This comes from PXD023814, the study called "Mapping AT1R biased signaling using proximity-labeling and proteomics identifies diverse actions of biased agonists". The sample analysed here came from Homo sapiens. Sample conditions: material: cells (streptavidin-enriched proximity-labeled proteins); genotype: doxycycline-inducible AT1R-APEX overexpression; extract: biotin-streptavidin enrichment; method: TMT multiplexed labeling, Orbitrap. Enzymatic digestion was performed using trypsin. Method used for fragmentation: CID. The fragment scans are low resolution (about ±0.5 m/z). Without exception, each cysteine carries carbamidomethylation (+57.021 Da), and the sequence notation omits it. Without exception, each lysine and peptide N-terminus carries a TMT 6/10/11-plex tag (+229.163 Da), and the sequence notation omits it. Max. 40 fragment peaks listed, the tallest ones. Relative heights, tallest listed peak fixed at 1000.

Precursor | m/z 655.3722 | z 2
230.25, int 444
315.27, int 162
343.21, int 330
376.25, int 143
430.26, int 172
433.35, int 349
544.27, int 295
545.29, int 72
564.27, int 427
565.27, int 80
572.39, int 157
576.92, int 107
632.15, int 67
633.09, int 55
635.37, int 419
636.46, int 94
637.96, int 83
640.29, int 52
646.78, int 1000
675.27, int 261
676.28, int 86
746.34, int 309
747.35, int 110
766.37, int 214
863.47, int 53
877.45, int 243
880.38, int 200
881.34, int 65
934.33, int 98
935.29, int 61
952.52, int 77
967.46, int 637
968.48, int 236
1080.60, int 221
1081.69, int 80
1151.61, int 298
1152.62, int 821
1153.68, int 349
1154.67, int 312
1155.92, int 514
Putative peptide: LSNMAMGK
ID confidence: 99%
Chemical formula: C50[13C]8H102N12[15N]2O15S2 | Monoisotopic mass: 1308.7300 Da | Precursor error: -0.1 ppm | Matched intensity: 63% | Source protein: ATP-binding cassette sub-family C member 4 (ABCC4, O15439) | Location: 181-188 | Measured neutral mass: 1308.730 Da
Ion assignments:
a1	315.27
b1	343.21
y1	376.25
b2	430.26
y2	433.35
b3	544.27
b3 13C	545.29
y3	564.27
y3 13C	565.27
y4	635.37
y4 13C	636.46
prec-H2O²⁺	646.78
b4	675.27
b4 13C	676.28
b5	746.34
b5 13C	747.35
y5	766.37
y6-NH3	863.47
b6	877.45
y6	880.38
y6 13C	881.34
b7	934.33
b7 13C	935.29
y7	967.46
y7 13C	968.48